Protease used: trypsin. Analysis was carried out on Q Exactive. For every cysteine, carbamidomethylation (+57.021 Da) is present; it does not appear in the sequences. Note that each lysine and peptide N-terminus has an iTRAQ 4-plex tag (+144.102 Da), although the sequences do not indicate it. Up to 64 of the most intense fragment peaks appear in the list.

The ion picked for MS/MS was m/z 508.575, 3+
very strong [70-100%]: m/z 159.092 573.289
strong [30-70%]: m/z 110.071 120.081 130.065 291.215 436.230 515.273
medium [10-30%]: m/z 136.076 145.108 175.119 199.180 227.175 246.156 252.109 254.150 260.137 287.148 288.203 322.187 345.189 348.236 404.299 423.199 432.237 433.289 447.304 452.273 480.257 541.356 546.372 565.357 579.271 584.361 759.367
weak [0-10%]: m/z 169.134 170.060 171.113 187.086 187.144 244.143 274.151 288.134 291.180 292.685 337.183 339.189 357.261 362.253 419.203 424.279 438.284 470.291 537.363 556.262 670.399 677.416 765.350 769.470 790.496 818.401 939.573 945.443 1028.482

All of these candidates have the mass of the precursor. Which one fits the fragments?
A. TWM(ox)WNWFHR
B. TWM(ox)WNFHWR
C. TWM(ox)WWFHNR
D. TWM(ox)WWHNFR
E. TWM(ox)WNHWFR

Which one? D, TWM(ox)WWHNFR. Matched b and y ions stand at 7 for A, 7 for B, 9 for C, 11 for D and 8 for E.

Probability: 99%
Annotated peaks: 175.119 -> y1, 322.187 -> y2, 436.230 -> y3, 573.289 -> y4, 287.148 -> y4 2+, 759.367 -> y5, 945.443 -> y6, 246.156 -> b1, 432.237 -> b2, 579.271 -> b3, 765.350 -> b4, 419.203 -> y3-NH3, 556.262 -> y4-NH3, 1028.482 -> y7-CH4SO, 515.273 -> b3-CH4SO, 252.109 -> internal-HN, 110.071 -> imm(H), 120.081 -> imm(F), 159.092 -> imm(W), 145.108 -> whole tag